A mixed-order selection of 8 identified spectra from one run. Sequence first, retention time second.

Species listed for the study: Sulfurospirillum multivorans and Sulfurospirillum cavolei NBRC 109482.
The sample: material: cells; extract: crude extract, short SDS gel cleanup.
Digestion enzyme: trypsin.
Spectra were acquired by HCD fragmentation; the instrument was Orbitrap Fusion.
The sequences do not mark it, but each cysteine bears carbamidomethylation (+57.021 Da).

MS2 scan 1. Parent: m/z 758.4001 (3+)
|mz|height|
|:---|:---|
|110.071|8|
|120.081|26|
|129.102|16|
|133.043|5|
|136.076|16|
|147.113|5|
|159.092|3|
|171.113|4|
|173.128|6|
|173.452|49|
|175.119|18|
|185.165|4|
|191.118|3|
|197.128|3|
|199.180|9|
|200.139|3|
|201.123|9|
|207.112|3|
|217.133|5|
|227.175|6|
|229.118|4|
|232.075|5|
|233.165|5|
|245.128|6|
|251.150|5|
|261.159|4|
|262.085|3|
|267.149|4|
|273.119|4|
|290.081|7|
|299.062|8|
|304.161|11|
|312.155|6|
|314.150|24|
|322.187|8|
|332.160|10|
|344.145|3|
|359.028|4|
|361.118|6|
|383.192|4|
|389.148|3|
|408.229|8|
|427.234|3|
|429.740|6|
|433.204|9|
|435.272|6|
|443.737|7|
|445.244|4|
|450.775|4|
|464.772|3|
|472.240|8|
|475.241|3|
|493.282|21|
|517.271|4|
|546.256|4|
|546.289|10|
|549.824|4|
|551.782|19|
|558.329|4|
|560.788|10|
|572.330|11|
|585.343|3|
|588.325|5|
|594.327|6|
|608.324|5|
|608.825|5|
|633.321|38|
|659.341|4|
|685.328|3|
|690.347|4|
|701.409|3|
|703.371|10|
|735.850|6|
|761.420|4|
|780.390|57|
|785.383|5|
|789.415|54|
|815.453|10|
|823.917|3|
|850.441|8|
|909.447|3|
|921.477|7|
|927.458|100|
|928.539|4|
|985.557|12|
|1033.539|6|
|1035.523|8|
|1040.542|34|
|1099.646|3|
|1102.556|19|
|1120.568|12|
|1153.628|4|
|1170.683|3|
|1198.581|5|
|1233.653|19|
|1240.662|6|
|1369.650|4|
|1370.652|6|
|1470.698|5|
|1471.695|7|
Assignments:
175.119,y1+ +R
304.161,y2+ +E
433.204,y3+ +E
546.289,y4+ +L
633.321,y5+ +S
780.390,y6+ +F
927.458,y7+ +F
1040.542,y8+ +I
1153.628,y9+ +L
1240.662,y10+ +S
690.347,b6+
789.415,b7+ +V
443.737,b8++ +P
1033.539,b9+ +F
517.271,b9++
1120.568,b10+ +S
560.788,b10++
1233.653,b11+ +L
909.447,y7-H2O+
1102.556,b10-H2O+
551.782,b10-H2O++
608.324,b11-H2O++
761.420,a7+
171.113,internal GI
173.128,internal SL-CO
197.128,internal VP
199.180,internal LI-CO
201.123,internal SL
217.133,internal PF-CO
227.175,internal LI
229.118,internal EV
233.165,internal IF-CO
245.128,internal PF
261.159,internal IF
314.150,internal PFS-H2O
332.160,internal PFS
344.145,internal DEV
408.229,internal IFF
445.244,internal PFSL
472.240,internal KDEV
558.329,internal PFSLI
120.081,imm. F
608.825,b11-H2O++ 13C
Best match: FGIKDEVPFSLIFFSLEER (prob. 99%)
Probably co-isolated: LHSHLLNIGLACEVTGNYNAFMHIFR/4 at m/z 757.63, with b2+ 251.150, y2+ 322.187, y3+ 435.272, b4+ 475.241, y4+ 572.330, b5+ 588.325, b6+ 701.409, y5+ 703.371, b7+ 815.453, y6+ 850.441, y7+ 921.477, b8+ 928.539, b9+ 985.557, y8+ 1035.523, y9+ 1198.581, y11+ 1369.650, y12+ 1470.698
Recorded at 100.6 min

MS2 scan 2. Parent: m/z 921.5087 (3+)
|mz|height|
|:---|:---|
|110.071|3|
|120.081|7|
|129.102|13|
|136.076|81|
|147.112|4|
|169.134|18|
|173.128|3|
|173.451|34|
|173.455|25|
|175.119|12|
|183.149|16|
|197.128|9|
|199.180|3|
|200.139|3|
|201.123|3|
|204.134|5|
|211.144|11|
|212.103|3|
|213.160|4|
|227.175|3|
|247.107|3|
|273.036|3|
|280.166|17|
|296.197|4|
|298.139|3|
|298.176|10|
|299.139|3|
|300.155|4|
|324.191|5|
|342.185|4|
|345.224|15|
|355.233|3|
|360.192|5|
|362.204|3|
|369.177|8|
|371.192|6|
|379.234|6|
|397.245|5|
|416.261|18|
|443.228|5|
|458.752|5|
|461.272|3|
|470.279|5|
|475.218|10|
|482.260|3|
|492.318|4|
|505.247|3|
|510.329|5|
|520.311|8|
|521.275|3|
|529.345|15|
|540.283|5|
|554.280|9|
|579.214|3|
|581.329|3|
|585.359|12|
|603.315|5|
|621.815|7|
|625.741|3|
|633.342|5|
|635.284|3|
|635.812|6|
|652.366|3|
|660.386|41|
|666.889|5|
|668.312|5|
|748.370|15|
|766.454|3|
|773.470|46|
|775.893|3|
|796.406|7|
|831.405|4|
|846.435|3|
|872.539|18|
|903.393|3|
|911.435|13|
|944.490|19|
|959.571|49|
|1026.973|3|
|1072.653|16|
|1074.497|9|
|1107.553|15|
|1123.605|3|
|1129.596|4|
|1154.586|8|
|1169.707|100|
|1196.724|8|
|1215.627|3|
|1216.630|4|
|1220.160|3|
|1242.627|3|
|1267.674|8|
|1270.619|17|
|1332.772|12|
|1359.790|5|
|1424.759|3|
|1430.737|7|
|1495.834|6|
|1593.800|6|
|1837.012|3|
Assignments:
175.119,y1+ +R
345.224,y3+ +GI
416.261,y4+ +A
529.345,y5+ +L
660.386,y6+ +M
773.470,y7+ +L
872.539,y8+ +V
959.571,y9+ +S
1072.653,y10+ +L
1169.707,y11+ +P
585.359,y11++
1332.772,y12+ +Y
666.889,y12++
1495.834,y13+ +Y
1837.012,y16+ +PMI
1220.160,y21++
324.191,b3+ +(pyro)-QLV
520.311,b5+ +PV
1154.586,b10+
1267.674,b11+ +I
1430.737,b12+ +Y
1593.800,b13+ +Y
197.128,a2+
296.197,a3+
492.318,a5+
173.128,internal LS-CO
183.149,internal PL-CO
201.123,internal LS
211.144,internal PL
213.160,internal LV
280.166,internal PLS-H2O
298.176,internal PLS
342.185,internal PMI
355.233,internal LAGI
360.192,internal PVY
397.245,internal PLSV
470.279,internal KPMI
475.218,internal PVYD
505.247,internal PMIY
510.329,internal PLSVL
603.315,internal PVYDK
668.312,internal PMIYY
136.076,imm. Y
Best match: (pyro)-QLVPVYDKPMIYYPLSVLMLAGIR (prob. 99%)
Recorded at 114.2 min

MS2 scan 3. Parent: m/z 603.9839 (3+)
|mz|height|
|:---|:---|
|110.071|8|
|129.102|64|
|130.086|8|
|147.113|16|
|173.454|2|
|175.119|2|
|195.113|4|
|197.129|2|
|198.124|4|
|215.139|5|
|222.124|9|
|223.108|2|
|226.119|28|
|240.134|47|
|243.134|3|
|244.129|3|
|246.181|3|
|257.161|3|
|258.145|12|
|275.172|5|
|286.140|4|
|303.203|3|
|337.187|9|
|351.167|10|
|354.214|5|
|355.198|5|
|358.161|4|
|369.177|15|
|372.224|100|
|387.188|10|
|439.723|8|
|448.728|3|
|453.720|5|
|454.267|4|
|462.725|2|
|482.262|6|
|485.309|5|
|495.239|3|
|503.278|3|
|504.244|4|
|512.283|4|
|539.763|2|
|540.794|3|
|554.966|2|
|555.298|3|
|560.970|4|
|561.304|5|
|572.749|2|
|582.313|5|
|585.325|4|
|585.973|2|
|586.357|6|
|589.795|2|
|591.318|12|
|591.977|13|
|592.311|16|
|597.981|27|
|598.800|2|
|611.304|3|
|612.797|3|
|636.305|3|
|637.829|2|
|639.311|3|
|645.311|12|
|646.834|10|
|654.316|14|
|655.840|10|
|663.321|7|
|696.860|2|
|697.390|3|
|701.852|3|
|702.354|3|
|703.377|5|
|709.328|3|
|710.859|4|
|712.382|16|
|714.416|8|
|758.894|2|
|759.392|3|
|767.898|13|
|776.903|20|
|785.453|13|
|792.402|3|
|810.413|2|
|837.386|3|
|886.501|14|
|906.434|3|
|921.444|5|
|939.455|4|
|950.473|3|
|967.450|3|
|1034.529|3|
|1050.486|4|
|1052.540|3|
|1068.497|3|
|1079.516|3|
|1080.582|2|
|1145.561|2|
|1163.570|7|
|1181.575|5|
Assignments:
147.113,y1+ +K
275.172,y2+ +Q
372.224,y3+ +P
485.309,y4+ +I
586.357,y5+ +T
714.416,y6+ +Q
785.453,y7+ +A
886.501,y8+ +T
512.283,y9++ +H
1080.582,y10+ +G
540.794,y10++
591.318,y11++ +T
655.840,y12++ +E
712.382,y13++ +L
776.903,y14++ +E
560.970,y15+++ +K
258.145,b2+ +EK
387.188,b3+ +E
462.725,b8++
612.797,b11++ +TAQ
663.321,b12++ +T
129.102,y1-H2O+
130.086,y1-NH3+
257.161,y2-H2O+
354.214,y3-H2O+
355.198,y3-NH3+
697.390,y6-NH3+
503.278,y9-H2O++
582.313,y11-H2O++
646.834,y12-H2O++
703.377,y13-H2O++
767.898,y14-H2O++
240.134,b2-H2O+
369.177,b3-H2O+
482.262,b4-H2O+
611.304,b5-H2O+
906.434,b8-H2O+
453.720,b8-H2O++
504.244,b9-H2O++
539.763,b10-H2O++
654.316,b12-H2O++
710.859,b13-H2O++
597.981,prec-H2O+++
197.129,internal TI-H2O
198.124,internal PQ-CO
215.139,internal TI
226.119,internal PQ
243.134,internal EL
110.071,imm. H
561.304,y15+++ 13C
Best match: EKELETGHTAQTIPQK (prob. 99%)
Recorded at 22.7 min

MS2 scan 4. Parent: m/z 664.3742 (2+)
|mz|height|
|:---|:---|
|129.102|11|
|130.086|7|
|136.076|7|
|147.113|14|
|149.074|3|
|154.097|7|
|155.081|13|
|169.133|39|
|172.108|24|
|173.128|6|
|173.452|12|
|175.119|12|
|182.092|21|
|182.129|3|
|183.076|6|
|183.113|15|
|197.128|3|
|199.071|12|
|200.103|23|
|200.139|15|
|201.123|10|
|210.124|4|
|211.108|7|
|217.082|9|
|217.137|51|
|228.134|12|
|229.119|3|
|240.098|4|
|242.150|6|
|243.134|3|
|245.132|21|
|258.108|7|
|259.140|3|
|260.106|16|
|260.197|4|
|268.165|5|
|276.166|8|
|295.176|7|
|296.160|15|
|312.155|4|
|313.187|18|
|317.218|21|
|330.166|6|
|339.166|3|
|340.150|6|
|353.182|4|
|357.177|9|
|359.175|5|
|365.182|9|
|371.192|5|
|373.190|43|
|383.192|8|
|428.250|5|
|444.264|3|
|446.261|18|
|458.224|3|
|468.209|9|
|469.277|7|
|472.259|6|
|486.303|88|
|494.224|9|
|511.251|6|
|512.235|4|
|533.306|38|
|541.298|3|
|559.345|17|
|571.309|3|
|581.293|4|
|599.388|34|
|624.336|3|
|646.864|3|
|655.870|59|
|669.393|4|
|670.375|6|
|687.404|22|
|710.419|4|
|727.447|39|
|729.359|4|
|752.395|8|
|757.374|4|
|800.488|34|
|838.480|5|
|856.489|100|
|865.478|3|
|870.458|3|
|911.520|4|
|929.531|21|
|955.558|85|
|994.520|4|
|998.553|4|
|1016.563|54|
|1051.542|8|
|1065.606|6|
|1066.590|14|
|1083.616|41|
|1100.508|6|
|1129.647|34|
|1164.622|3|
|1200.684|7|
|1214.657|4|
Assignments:
175.119,y1+ +R
276.166,y2+ +T
486.303,y4+ +PI
599.388,y5+ +L
727.447,y6+ +Q
856.489,y7+ +E
955.558,y8+ +V
1083.616,y9+ +Q
1214.657,y10+ +M
245.132,b2+ +LM
373.190,b3+ +Q
472.259,b4+ +V
729.359,b6+ +EQ
259.140,y2-NH3+
469.277,y4-NH3+
710.419,y6-NH3+
838.480,y7-H2O+
1065.606,y9-H2O+
1066.590,y9-NH3+
533.306,y9-H2O++
217.137,a2+
444.264,a4+
200.139,internal QV-CO
201.123,internal VE-CO
211.108,internal VE-H2O
228.134,internal QV
229.119,internal VE
240.098,internal EQ-H2O
242.150,internal QL
258.108,internal EQ
260.106,internal MQ
339.166,internal QVE-H2O
353.182,internal EQL-H2O
357.177,internal QVE
359.175,internal MQV
371.192,internal EQL
Best match: LMQVEQLPITR (prob. 99%)
Recorded at 51.4 min

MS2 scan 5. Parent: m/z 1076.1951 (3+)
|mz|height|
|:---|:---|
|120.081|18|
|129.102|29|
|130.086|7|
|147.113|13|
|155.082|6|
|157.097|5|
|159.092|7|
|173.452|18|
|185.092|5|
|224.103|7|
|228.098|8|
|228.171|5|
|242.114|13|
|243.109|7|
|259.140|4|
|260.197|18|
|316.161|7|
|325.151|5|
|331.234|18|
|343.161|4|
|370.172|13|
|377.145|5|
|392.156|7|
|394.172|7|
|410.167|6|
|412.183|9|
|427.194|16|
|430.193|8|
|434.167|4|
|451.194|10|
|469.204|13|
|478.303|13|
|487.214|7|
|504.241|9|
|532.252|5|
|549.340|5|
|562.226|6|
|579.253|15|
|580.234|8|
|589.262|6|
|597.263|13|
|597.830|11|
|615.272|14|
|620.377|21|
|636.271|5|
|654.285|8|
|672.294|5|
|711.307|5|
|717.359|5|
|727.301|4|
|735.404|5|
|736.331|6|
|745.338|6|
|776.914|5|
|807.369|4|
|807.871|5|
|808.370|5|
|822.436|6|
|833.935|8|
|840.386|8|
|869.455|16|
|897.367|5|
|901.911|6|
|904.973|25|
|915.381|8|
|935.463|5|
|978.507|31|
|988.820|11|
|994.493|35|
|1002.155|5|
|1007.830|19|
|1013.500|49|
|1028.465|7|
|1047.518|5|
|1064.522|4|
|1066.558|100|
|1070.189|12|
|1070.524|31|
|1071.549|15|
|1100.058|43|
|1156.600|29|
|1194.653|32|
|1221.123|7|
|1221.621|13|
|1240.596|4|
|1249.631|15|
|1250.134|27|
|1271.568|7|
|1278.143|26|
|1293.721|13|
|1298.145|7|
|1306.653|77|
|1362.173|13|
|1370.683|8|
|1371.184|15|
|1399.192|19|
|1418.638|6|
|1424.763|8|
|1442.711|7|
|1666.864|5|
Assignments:
147.113,y1+ +K
260.197,y2+ +L
331.234,y3+ +A
478.303,y4+ +F
549.340,y5+ +A
620.377,y6+ +A
735.404,y7+ +D
822.436,y8+ +S
1066.558,y10+ +PF
1194.653,y11+ +K
597.830,y11++
1293.721,y12+ +V
1424.763,y13+ +M
776.914,y14++ +Q
1666.864,y15+ +N
833.935,y15++
869.455,y16++ +A
904.973,y17++ +A
978.507,y18++ +F
1071.549,y19++ +W
1100.058,y20++ +G
1156.600,y21++ +L
1221.123,y22++ +E
1249.631,y23++ +G
1278.143,y24++ +G
1306.653,y25++ +G
1370.683,y26++ +Q
1399.192,y27++ +G
1442.711,y28++ +S
994.493,y29+++ +P
1013.500,y30+++ +G
343.161,b4+
430.193,b5+ +S
487.214,b6+ +G
615.272,b7+ +Q
672.294,b8+ +G
915.381,b11+ +GGE
1028.465,b12+ +L
1271.568,b14+ +GW
1418.638,b15+ +F
129.102,y1-H2O+
130.086,y1-NH3+
1298.145,y25-NH3++
1362.173,y26-NH3++
228.098,b3-H2O+
325.151,b4-H2O+
412.183,b5-H2O+
469.204,b6-H2O+
597.263,b7-H2O+
654.285,b8-H2O+
711.307,b9-H2O+
897.367,b11-H2O+
1070.189,prec-H2O+++
1070.524,prec-NH3+++
155.082,internal GP
157.097,internal PS-CO
185.092,internal PS
224.103,internal GPS-H2O
228.171,internal VK
242.114,internal GPS
243.109,internal NQ
370.172,internal PSGQ
427.194,internal PSGQG
589.262,internal PFSDAA
120.081,imm. F
159.092,imm. W
1221.621,y22++ 13C
1250.134,y23++ 13C
1371.184,y26++ 13C
Best match: STGPSGQGGGELGWFAANQMVKPFSDAAFALK (prob. 99%)
Recorded at 83.3 min

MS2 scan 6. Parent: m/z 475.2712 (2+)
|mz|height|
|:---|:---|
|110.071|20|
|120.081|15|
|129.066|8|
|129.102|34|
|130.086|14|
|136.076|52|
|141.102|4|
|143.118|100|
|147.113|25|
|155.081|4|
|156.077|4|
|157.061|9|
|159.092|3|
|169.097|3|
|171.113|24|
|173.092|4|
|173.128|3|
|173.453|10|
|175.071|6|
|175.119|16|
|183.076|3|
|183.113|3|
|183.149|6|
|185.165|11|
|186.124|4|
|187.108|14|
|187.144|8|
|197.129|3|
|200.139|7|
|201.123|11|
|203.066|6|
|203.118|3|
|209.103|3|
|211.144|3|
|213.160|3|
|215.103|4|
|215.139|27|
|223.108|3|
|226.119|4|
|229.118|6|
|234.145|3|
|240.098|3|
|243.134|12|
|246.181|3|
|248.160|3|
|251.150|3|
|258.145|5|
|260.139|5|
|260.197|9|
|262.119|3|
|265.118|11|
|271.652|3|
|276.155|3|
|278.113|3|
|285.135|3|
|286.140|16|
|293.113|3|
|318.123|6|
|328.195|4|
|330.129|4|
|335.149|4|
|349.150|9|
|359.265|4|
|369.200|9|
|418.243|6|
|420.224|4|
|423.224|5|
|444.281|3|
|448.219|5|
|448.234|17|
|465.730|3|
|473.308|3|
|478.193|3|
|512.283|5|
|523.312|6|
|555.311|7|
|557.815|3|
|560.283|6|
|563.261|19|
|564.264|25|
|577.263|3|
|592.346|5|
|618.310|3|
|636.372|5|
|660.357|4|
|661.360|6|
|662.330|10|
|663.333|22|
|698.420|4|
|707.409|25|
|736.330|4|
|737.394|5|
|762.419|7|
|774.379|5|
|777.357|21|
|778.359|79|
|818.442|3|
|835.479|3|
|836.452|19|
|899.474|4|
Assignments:
147.113,y1+ +K
260.197,y2+ +L
359.265,y3+ +V
473.308,y4+ +N
636.372,y5+ +Y
707.409,y6+ +A
836.452,y7+ +E
243.134,b2+ +IE
129.102,y1-H2O+
130.086,y1-NH3+
818.442,y7-H2O+
215.139,a2+
349.150,internal AYN
448.219,internal AYNV
478.193,internal EAYN
136.076,imm. Y
Best match: IEAYNVLK (prob. 99%)
Recorded at 38.1 min

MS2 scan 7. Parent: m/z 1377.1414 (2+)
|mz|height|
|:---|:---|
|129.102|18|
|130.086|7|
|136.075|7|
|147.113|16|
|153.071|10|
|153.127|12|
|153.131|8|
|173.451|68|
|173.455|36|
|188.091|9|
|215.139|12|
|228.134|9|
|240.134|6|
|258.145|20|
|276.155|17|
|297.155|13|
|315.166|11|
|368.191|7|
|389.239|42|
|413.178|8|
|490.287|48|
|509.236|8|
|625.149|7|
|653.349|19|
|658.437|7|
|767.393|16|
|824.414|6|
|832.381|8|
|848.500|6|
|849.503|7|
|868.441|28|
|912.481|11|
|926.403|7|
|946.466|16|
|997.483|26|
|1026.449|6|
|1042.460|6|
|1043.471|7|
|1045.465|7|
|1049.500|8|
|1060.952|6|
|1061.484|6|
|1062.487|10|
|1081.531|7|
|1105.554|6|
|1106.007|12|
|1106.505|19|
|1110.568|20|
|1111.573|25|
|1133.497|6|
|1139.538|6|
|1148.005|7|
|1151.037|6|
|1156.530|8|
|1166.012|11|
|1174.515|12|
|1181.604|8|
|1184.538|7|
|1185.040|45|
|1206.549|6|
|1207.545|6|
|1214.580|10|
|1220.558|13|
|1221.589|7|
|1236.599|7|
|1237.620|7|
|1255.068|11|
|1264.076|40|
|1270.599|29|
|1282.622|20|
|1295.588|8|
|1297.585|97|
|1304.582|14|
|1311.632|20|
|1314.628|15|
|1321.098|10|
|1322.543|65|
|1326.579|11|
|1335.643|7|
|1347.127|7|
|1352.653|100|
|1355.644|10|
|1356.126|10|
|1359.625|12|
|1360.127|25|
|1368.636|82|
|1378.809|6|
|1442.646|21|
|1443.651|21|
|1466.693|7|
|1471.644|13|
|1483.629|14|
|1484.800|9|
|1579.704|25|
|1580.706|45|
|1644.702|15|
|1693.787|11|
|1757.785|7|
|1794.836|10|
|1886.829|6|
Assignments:
147.113,y1+ +K
276.155,y2+ +E
389.239,y3+ +L
490.287,y4+ +T
653.349,y5+ +Y
767.393,y6+ +N
868.441,y7+ +T
997.483,y8+ +E
1110.568,y9+ +I
1282.622,y11+ +GD
1442.646,y12+ +C
1579.704,y13+ +H
1184.538,y21++
228.134,b2+ +LN
315.166,b3+ +S
832.381,b9+
1061.484,b11+ +QT
1311.632,b13+ +IH
129.102,y1-H2O+
130.086,y1-NH3+
258.145,y2-H2O+
1255.068,y23-NH3++
297.155,b3-H2O+
368.191,b4-H2O+
1043.471,b11-H2O+
1042.460,b20-NH3++
1174.515,b22-NH3++
136.075,imm. Y
1111.573,y9+ 13C
1443.651,y12+ 13C
1580.706,y13+ 13C
Best match: LNSAGTSNSQTIHCGDIETNYTLEK (prob. 99%)
Recorded at 41.1 min

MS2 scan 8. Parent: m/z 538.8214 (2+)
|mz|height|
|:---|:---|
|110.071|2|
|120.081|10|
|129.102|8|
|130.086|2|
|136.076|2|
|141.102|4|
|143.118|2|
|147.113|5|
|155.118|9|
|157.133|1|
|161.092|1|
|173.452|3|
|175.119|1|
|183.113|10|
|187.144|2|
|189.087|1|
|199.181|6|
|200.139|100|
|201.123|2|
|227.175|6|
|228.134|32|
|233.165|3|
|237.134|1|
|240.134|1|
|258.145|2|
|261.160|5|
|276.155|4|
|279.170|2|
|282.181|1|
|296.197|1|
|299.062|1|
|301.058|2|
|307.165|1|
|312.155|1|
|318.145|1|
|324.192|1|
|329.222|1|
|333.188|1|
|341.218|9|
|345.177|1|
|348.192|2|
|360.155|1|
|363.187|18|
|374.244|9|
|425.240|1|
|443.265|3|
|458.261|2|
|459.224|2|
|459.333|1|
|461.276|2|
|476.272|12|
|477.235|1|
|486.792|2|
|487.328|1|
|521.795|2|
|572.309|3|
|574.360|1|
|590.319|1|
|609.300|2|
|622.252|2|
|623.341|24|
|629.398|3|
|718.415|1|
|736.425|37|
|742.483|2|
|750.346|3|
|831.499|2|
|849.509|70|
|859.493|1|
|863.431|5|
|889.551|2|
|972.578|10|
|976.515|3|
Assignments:
147.113,y1+ +K
276.155,y2+ +E
363.187,y3+ +S
476.272,y4+ +L
623.341,y5+ +F
736.425,y6+ +L
849.509,y7+ +I
228.134,b2+ +NI
341.218,b3+ +I
129.102,y1-H2O+
130.086,y1-NH3+
258.145,y2-H2O+
345.177,y3-H2O+
458.261,y4-H2O+
718.415,y6-H2O+
831.499,y7-H2O+
324.192,b3-NH3+
200.139,a2+
183.113,internal LS-H2O
199.181,internal II-CO
201.123,internal LS
227.175,internal II
233.165,internal LF-CO
261.160,internal LF
348.192,internal FLS
374.244,internal ILF
461.276,internal LFLS
477.235,internal FLSE
487.328,internal IILF
120.081,imm. F
Best match: NIILFLSEK (prob. 99%)
Recorded at 64.1 min